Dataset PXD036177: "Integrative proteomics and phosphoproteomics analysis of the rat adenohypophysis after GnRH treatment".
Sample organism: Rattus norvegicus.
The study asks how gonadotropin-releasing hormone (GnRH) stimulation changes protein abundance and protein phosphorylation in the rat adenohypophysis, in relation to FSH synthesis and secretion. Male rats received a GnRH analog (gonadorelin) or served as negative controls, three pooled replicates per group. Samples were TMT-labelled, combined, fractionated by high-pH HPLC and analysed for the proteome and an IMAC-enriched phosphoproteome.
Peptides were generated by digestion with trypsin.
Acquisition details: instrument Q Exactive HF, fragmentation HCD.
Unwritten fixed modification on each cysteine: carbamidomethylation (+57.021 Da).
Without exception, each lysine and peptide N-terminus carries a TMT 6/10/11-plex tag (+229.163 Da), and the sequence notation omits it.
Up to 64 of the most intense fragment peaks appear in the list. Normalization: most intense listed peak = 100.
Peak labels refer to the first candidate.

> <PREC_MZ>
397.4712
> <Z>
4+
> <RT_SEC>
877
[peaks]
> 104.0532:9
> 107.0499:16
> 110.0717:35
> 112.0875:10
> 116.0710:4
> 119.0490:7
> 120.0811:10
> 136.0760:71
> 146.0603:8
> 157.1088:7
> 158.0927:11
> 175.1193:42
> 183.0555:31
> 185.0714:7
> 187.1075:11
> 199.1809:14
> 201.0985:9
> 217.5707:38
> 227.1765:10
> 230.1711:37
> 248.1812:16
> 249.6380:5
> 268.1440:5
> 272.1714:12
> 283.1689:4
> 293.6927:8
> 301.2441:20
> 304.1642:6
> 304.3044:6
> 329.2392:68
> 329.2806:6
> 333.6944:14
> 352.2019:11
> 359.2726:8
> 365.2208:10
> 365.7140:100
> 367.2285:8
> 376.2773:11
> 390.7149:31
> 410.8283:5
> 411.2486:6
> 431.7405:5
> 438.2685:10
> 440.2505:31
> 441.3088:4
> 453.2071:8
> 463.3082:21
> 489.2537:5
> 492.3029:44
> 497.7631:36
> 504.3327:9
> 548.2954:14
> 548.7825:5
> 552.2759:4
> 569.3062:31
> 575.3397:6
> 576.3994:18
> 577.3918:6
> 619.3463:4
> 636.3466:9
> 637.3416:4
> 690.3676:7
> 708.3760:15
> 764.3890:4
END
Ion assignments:
- y1, 175.1193
- y2, 272.1714
- y4++, 283.1689
- y5++, 333.6944
- y6++, 390.7149
- y7++, 440.2505
- y8++, 497.7631
- b1, 329.2392
- b2, 492.3029
- b4, 708.3760
- y1-H2O, 157.1088
- y1-NH3, 158.0927
- y3-NH3, 411.2486
- y7-NH3++, 431.7405
- y8-NH3++, 489.2537
- b3-H2O, 575.3397
- b4-H2O, 690.3676
- a1, 301.2441
- immonium H, 110.0717
- immonium R-NH3, 112.0875
- immonium Y, 136.0760
- cleaved tag, 230.1711
Best match: VYTDVNTHRPR
Match confidence: very strong, 99%
Chemical formula: C66[13C]4H112N21[15N]O20; Theoretical neutral mass: 1585.8528 Da; Explained intensity: 49%; Neutral mass: 1585.856 Da